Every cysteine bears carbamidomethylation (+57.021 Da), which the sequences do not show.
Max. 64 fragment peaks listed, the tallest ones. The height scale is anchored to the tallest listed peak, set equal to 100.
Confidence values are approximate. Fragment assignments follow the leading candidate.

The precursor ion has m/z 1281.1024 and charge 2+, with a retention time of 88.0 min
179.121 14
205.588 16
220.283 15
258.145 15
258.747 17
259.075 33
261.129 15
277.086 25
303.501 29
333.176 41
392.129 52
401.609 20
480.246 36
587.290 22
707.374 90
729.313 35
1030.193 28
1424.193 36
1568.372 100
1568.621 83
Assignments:
258.145 y2-H2O
259.075 b2-H2O
277.086 b2
333.176 y3
480.246 y4
707.374 y6
Potential peptides: {"EM[Oxidation]LDESPGPLNFTM[Oxidation]FINLFGEK": "uncertain, 60%"}

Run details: Sample species: Schistosoma mansoni. Adult worms perfused from mice at 45 days, fixed in RNAlater, microdissected; sonicated, RapiGest denaturation, reduction/alkylation, trypsin digestion; nano-LC-MS/MS DDA on Q Exactive HF, Orbitrap Fusion (CID/HCD) or Q Exactive (geLC). The sample: material: esophageal fragment; time: adult, 45 days after mouse infection. Digestion of the proteins employed trypsin.